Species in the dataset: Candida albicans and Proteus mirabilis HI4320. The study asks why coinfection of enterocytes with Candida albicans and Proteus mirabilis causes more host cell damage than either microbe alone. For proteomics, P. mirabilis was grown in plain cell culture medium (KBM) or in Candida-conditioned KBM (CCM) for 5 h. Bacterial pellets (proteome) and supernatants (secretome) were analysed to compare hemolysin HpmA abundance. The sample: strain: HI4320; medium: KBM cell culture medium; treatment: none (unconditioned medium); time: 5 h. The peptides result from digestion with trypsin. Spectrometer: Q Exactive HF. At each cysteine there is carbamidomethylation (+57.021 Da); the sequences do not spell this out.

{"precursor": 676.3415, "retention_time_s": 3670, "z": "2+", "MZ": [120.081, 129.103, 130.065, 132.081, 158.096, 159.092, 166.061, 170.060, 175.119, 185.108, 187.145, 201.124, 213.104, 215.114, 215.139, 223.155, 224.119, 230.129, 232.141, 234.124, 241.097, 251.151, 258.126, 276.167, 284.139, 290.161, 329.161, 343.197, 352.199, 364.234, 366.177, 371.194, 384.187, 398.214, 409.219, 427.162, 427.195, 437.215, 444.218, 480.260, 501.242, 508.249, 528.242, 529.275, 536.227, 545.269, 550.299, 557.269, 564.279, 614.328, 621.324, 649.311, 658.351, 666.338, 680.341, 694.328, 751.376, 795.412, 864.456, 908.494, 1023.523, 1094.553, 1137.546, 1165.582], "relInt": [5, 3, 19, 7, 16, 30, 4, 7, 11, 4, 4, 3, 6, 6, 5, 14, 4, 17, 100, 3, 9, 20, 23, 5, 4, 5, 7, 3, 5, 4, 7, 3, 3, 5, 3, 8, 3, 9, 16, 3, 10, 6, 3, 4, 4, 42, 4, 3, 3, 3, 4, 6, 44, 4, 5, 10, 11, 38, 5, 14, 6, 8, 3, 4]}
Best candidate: WAADIHITPDGR (99%)
PTMs: none
Bond coverage: 10 of 11
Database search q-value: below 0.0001
Observed mass: 1350.668 Da
Order not fixed by the main ion series: P9-D10
Fragment assignments:
y_2	232.141
y_6	658.351
y_5	545.269
y_7	795.412
W immonium	159.092
b_2	258.126
internal IH	251.151
a_2	230.129
y_4	444.218
internal IH-CO	223.155
y_8	908.494
y_1	175.119
b_6	694.328
internal ADIH	437.215
y_10	1094.553
b_3	329.161
internal DIH	366.177
y_2-NH3	215.114
y_9	1023.523
y_7++	398.214
internal HIT	352.199
internal IT	215.139
internal IT-CO	187.145
a_5	529.275
a_6	666.338
internal IHI	364.234
y_11	1165.582
b_5	557.269
y_4-NH3	427.195
y_5-NH3	528.242
internal AADI	371.194